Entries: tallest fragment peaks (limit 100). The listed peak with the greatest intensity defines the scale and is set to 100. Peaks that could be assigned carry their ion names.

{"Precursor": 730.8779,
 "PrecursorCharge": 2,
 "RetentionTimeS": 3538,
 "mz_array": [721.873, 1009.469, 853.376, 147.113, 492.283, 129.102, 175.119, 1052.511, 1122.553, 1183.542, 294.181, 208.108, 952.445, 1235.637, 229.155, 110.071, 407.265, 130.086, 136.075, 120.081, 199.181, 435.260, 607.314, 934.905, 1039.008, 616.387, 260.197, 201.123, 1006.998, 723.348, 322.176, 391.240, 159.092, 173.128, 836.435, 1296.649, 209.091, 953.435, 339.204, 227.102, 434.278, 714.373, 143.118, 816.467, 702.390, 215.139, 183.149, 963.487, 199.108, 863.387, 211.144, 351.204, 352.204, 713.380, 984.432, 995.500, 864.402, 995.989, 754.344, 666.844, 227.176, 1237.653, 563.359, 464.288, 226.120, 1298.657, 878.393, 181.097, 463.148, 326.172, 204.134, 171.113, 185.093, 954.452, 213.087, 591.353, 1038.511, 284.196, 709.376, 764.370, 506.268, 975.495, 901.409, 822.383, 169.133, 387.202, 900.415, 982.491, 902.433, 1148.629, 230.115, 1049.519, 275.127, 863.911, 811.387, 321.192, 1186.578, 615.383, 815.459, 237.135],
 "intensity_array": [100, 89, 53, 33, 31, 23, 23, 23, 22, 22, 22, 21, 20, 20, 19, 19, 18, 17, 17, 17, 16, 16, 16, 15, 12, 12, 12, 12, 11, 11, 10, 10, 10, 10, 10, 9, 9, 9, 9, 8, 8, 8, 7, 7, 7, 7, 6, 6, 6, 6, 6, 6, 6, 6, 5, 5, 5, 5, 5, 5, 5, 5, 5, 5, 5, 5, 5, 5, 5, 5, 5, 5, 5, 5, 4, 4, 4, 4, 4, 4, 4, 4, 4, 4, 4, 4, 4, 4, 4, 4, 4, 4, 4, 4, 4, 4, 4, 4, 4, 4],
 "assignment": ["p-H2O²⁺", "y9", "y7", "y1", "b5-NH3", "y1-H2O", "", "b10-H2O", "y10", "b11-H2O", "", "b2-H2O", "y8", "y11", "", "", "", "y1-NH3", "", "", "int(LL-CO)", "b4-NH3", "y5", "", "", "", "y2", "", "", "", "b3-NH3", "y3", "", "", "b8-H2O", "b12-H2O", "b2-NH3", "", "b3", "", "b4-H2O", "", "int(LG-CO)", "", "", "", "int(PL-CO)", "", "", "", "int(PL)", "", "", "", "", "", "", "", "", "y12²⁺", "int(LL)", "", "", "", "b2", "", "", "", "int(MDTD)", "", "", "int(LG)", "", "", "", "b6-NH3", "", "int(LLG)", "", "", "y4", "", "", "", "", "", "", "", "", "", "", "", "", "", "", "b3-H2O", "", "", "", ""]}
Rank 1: QPLLGVMDTDMIK
Certainty: 99%
Formula: C63H109N15O20S2 | Precursor error: -0.2 ppm | Matched intensity: 58% | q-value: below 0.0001

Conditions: Source organism: Scophthalmus maximus. Sample details: material: liver lipid droplets; time: 48 hours post-injection; treatment: PBS injection (control). Proteolysis was carried out with trypsin. Spectra from Q Exactive HF, fragmentation method HCD.